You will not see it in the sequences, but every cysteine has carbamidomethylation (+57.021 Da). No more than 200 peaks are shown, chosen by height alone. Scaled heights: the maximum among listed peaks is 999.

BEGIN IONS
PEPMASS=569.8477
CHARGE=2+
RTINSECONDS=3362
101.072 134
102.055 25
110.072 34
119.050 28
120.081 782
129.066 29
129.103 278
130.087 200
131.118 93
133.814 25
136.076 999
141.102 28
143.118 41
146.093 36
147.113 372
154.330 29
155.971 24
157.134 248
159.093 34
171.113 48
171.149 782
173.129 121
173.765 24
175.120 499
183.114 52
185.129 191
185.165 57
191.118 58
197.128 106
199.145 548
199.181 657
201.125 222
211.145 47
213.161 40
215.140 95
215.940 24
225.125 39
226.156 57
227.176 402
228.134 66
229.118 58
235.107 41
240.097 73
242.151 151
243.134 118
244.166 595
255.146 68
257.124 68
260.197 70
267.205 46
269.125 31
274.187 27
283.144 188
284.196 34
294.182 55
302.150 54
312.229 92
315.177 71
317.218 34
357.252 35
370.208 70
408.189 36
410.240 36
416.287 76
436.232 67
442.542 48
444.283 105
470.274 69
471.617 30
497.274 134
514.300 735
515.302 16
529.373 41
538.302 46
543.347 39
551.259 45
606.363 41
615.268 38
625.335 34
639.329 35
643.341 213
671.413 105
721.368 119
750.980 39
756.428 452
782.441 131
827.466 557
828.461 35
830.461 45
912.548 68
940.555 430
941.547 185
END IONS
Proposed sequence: VVLAIEPLER (prob. 0.99)
Modified residues: none | Molecular formula: C52H91N13O15 | Theoretical neutral mass: 1137.6758 Da | Precursor mass error: +4.5 ppm | Intensity explained: 34% | Backbone bonds with an ion: 6 of 9 | Protein match: Elongation factor G (HMPREF9195_01723, A0AA87TE98) | Residues: 501-510
Peak assignments: 175.120 y1; 514.300 y4; 643.341 y5; 756.428 y6; 827.466 y7; 940.555 y8; 199.145 b2; 312.229 b3; 497.274 y4-NH3; 625.335 y5-H2O; 370.208 y6-NH3^2; 171.149 a2; 284.196 internal VLA; 102.055 Imm-E; 515.302 y4 isotope

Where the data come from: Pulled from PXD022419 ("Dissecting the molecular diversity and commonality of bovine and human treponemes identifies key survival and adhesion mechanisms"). Conditions of this sample: organism: Treponema sp. T19; material: cell pellet. Digested with trypsin. Data were collected on Q Exactive.